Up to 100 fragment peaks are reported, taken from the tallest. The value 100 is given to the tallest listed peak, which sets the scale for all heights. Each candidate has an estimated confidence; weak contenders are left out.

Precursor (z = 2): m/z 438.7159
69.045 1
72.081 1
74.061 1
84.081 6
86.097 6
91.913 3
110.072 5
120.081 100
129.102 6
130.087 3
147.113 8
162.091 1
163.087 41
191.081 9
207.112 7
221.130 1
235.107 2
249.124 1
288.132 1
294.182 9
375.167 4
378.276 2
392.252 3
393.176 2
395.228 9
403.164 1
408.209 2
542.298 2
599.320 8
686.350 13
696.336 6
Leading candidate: (carb)-FSGFTFK
Certainty: 99%
Modifications: carbamylation on the N-terminus
Monoisotopic mass: 875.4178 Da
Mass error: -0.6 ppm
Source protein: RecQ-like DNA helicase BLM (BLM, P54132)
Position in protein: 32-38
Precursor neutral mass: 875.417 Da
Peak annotations:
mz,ion
147.11,y1
294.18,y2
395.23,y3
542.30,y4
599.32,y5
686.35,y6
191.08,b1
129.10,y1-18
130.09,y1-17
163.09,a1
221.13,int(FT-28)
249.12,int(FT)
393.18,int(SGFT)
74.06,Imm-T
84.08,Imm-K-17
120.08,Imm-F

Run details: The sample under study is from Homo sapiens. Sample details: strain: U2OS; treatment: hydroxyurea; time: 24 h; extract: His10-SUMO-2 conjugate purification (denaturing). The enzyme used for digestion was trypsin. Acquired with HCD fragmentation.